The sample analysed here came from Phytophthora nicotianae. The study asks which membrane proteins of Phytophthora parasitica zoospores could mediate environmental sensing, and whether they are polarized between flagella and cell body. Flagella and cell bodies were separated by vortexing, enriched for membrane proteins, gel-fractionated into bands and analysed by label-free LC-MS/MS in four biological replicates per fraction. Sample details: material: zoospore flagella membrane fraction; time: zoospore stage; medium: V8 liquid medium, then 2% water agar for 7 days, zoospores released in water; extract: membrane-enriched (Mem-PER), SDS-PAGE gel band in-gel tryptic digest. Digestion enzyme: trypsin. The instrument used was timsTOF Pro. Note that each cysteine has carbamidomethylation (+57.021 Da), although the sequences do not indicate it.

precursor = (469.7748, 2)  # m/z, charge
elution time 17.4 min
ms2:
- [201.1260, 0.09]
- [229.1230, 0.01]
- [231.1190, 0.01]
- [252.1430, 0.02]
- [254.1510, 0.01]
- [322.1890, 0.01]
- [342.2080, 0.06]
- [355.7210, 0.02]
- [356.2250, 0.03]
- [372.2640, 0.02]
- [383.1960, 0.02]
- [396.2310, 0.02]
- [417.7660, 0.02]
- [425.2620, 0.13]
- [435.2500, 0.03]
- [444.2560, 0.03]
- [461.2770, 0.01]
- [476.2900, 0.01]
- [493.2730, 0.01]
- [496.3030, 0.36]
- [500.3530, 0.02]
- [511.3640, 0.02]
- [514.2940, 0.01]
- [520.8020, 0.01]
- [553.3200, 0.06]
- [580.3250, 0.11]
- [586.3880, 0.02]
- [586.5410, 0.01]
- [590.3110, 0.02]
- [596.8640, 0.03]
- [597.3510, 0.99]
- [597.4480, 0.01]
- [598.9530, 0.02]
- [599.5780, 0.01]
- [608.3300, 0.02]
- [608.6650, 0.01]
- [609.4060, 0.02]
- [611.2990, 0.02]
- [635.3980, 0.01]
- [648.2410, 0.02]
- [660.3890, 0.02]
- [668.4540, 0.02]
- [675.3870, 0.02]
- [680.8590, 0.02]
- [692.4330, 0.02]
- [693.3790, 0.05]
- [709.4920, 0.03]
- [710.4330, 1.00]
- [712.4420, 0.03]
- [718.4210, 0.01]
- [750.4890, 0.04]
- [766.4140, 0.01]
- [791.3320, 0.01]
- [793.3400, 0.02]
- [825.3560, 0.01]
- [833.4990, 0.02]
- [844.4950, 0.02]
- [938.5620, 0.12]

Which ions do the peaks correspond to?
y3 +IHR = 425.2620; y4 +A = 496.3030; y5 +T = 597.3510; y6 +I = 710.4330; y6 2+ = 355.7210; b2 +DI = 229.1230; b3 +I = 342.2080; b5 +TA = 514.2940; y5-NH3 = 580.3250; y6-H2O = 692.4330; a2 = 201.1260; internal AIH = 322.1890

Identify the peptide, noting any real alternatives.
DIITAIHR 0.98

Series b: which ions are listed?
b2, b3 and b5.

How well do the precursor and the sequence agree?
theoretical_mz=469.7745; error=+0.6 ppm.